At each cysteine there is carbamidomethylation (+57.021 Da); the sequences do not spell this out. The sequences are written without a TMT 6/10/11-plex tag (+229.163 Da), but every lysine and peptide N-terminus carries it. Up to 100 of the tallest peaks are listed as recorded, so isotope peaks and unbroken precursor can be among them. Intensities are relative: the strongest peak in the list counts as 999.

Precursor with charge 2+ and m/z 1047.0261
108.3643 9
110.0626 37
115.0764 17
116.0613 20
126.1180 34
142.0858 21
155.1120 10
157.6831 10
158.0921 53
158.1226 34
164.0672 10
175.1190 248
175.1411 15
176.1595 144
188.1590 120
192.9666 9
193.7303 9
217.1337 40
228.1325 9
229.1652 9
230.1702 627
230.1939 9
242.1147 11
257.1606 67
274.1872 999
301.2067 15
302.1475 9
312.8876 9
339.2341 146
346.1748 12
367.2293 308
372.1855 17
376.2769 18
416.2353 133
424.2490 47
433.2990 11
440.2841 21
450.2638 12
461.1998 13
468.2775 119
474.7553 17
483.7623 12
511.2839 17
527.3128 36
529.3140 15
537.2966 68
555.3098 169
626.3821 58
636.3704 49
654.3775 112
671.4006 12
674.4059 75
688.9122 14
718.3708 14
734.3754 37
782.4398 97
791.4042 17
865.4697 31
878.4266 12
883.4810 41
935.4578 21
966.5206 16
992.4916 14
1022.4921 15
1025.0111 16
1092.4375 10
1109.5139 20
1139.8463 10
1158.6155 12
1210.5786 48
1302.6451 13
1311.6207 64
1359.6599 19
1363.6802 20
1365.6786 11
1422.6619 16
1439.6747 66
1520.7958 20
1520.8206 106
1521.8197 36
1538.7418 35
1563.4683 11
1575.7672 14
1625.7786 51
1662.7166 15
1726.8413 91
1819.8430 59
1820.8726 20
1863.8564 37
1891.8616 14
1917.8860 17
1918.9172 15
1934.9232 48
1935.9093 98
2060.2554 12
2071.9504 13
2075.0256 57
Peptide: HTSVQTTSSGSGPFTDVR
Probability correct: 99%
Runners-up: n/a
Calculated mass: 2092.0388 Da
Precursor error: -0.6 ppm
Cleavages seen: 14 of 17
From protein: Fibronectin (FN1, P02751)
Location: 273-290
Neutral mass: 2092.038 Da
Stretches of unproven order: P13-D16
Interpreted peaks: tag reporter (126.12), y1-NH3 (158.09), y1 (175.12), VQ internal (228.13), tag ion (230.17), SGP internal (242.11), y2-NH3 (257.16), y2 (274.19), GPF internal (302.15), a1 (339.23), PFT internal (346.17), b1 (367.23), y3-NH3 (372.19), a2 (440.28), b2-H2O (450.26), PFTD internal (461.20), b2 (468.28), a3 (527.31), b3-H2O (537.30), b3 (555.31), a4 (626.38), b4-H2O (636.37), b4 (654.38), y6 (734.38), b5 (782.44), y7 (791.40), b6-H2O (865.47), y8 (878.43), b6 (883.48), y9 (935.46), b7-H2O (966.52), y10 (1022.49), y11 (1109.51), y12 (1210.58), b11 (1302.65), y13 (1311.62), b12 (1359.66), y14-NH3 (1422.66), y14 (1439.67), y15 (1538.74), y16 (1625.78), y17 (1726.84), b16 (1819.84), b17 (1918.92)

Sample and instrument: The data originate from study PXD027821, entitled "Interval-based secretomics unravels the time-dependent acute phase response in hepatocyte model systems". Organism of origin: Homo sapiens. Experimental condition: material: secretome (cell culture supernatant). Protease used: trypsin. Spectra from Q Exactive.